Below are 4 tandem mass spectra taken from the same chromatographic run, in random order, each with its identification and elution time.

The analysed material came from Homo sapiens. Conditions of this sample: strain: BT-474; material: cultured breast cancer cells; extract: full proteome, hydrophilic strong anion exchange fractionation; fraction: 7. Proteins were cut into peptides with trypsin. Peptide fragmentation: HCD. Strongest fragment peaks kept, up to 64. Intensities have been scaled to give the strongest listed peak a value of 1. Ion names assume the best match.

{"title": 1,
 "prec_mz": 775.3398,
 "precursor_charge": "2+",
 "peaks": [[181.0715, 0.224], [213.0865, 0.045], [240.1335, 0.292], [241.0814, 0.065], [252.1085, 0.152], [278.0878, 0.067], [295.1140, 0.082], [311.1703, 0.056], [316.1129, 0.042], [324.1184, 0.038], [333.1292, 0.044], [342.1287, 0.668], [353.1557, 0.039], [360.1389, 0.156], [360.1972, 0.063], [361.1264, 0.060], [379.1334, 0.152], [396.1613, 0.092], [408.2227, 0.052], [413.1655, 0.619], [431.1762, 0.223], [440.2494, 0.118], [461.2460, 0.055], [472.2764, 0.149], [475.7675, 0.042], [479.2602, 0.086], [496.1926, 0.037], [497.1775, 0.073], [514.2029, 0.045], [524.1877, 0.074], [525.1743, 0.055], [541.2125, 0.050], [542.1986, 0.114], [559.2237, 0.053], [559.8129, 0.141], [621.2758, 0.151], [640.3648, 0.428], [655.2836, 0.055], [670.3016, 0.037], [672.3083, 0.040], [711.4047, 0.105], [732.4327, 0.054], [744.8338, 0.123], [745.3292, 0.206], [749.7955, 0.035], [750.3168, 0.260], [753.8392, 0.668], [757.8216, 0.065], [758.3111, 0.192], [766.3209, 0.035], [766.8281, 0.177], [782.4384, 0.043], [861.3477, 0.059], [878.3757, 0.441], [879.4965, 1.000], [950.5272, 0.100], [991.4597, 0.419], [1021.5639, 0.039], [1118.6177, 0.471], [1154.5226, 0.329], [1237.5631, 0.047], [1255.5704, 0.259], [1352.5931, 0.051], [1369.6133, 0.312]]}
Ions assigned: {"360.1972": "y3", "461.2460": "y4", "621.2758": "y5", "750.3168": "y6", "878.3757": "y7", "991.4597": "y8", "1154.5226": "y9", "1255.5704": "y10", "1369.6133": "y11", "181.0715": "b1", "295.1140": "b2", "396.1613": "b3", "559.2237": "b4", "672.3083": "b5", "861.3477": "y7-NH3", "431.1762": "y7-NH3^2", "1237.5631": "y10-H2O", "1352.5931": "y11-NH3", "278.0878": "b2-NH3", "379.1334": "b3-NH3", "541.2125": "b4-H2O", "542.1986": "b4-NH3", "655.2836": "b5-NH3", "766.8281": "p-NH3^2"}
Putative peptide: [Carbamyl]-HNTYLQEC[Carbamidomethyl]TGQR
ID confidence: 99%
Elution time: 27.3 minutes

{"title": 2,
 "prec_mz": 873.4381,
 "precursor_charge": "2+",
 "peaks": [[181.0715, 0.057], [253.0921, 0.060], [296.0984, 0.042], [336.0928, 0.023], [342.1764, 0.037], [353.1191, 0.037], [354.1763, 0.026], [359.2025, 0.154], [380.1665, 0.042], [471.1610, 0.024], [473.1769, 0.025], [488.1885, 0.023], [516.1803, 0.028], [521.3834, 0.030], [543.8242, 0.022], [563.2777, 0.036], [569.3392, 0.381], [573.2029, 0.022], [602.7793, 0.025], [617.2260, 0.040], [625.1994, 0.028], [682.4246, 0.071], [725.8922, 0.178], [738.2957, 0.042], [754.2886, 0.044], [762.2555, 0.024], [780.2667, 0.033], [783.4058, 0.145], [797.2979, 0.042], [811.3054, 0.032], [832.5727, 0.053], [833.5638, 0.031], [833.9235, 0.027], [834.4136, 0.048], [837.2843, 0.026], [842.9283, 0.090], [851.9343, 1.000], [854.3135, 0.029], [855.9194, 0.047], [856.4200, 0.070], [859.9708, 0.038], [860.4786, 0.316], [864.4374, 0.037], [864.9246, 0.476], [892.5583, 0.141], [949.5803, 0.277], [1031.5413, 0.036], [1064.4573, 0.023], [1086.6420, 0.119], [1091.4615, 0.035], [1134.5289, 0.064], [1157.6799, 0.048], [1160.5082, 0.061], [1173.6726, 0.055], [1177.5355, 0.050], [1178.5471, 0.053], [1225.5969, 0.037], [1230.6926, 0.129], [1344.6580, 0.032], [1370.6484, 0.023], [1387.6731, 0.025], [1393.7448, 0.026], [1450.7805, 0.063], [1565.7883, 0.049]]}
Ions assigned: {"359.2025": "y3", "569.3392": "y5", "682.4246": "y6", "892.5583": "y8", "949.5803": "y9", "1086.6420": "y10", "543.8242": "y10^2", "1173.6726": "y11", "1230.6926": "y12", "1393.7448": "y13", "1450.7805": "y14", "725.8922": "y14^2", "783.4058": "y15^2", "181.0715": "b1", "296.0984": "b2", "353.1191": "b3", "516.1803": "b4", "573.2029": "b5", "797.2979": "b7", "854.3135": "b8", "1064.4573": "b10", "1177.5355": "b11", "1387.6731": "b13", "342.1764": "y3-NH3", "488.1885": "a4", "864.4374": "p-H2O^2", "864.9246": "p-NH3^2", "1178.5471": "b11 M+1"}
Putative peptide: [Carbamyl]-HDGYGSHGPLLPLPSR
ID confidence: 99%
Elution time: 43.7 minutes

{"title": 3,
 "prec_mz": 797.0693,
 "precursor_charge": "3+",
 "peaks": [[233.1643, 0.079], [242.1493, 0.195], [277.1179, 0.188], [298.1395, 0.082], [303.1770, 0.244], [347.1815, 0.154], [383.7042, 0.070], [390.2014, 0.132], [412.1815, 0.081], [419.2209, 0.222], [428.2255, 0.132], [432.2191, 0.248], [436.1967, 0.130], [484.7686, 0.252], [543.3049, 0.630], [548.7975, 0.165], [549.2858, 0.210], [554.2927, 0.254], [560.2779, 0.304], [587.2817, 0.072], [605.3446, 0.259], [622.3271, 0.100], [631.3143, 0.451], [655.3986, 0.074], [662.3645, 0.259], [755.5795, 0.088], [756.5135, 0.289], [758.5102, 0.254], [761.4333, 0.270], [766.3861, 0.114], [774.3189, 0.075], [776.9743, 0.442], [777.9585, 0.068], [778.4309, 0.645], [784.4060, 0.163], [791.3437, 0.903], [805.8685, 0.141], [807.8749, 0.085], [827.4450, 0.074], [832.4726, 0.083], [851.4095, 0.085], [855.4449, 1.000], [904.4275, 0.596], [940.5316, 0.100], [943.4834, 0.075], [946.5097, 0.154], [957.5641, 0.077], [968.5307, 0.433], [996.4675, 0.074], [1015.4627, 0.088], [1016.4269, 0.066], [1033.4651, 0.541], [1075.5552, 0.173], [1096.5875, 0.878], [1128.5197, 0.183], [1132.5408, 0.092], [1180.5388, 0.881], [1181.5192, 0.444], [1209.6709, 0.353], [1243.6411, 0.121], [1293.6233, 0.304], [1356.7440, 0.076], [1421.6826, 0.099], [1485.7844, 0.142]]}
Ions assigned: {"303.1770": "y2", "432.2191": "y3", "560.2779": "y4", "631.3143": "y5", "791.3437": "y6", "904.4275": "y7", "1033.4651": "y8", "1180.5388": "y9", "1293.6233": "y10", "1421.6826": "y11", "347.1815": "b2", "543.3049": "b4", "784.4060": "b7", "855.4449": "b8", "428.2255": "b8^2", "968.5307": "b9", "484.7686": "b9^2", "1096.5875": "b10", "548.7975": "b10^2", "1209.6709": "b11", "605.3446": "b11^2", "1356.7440": "b12", "1485.7844": "b13", "774.3189": "y6-NH3", "1015.4627": "y8-H2O", "383.7042": "b7-H2O^2", "419.2209": "b8-H2O^2", "827.4450": "a8", "940.5316": "a9", "242.1493": "int LQ", "277.1179": "int FE", "390.2014": "int IFE", "554.2927": "int PGSALQ"}
Putative peptide: [Carbamyl]-FRPVPGSALQIFELC[Carbamidomethyl]AQEQR
ID confidence: 99%
Elution time: 76.2 minutes

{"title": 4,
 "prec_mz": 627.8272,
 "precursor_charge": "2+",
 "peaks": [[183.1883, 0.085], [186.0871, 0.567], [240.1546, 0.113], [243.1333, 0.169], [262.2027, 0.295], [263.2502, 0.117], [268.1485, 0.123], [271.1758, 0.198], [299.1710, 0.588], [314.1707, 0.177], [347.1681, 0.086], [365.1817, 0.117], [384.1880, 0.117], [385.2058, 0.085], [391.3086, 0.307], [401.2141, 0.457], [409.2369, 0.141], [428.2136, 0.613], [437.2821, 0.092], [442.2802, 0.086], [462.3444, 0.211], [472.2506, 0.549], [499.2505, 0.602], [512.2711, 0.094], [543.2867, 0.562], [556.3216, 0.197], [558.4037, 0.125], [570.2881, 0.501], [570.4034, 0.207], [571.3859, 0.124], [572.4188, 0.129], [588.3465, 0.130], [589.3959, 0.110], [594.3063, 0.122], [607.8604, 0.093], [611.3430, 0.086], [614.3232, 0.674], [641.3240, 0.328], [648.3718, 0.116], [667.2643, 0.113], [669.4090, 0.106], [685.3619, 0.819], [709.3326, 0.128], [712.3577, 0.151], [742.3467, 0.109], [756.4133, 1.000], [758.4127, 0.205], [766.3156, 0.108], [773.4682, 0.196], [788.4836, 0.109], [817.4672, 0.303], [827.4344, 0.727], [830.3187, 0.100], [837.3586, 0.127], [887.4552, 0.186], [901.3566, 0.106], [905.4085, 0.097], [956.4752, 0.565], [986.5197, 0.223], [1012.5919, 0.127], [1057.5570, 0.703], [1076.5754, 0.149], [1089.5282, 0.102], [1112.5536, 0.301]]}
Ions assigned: {"401.2141": "y3", "472.2506": "y4", "543.2867": "y5", "614.3232": "y6", "685.3619": "y7", "827.4344": "y9", "956.4752": "y10", "186.0871": "b2", "299.1710": "b3", "428.2136": "b4", "499.2505": "b5", "570.2881": "b6", "641.3240": "b7", "712.3577": "b8", "384.1880": "y3-NH3", "271.1758": "a3", "243.1333": "int LE", "314.1707": "int ALE", "385.2058": "int ALEA"}
Putative peptide: [Carbamyl]-AALEAAAAAAPER
ID confidence: 99%
Elution time: 46.7 minutes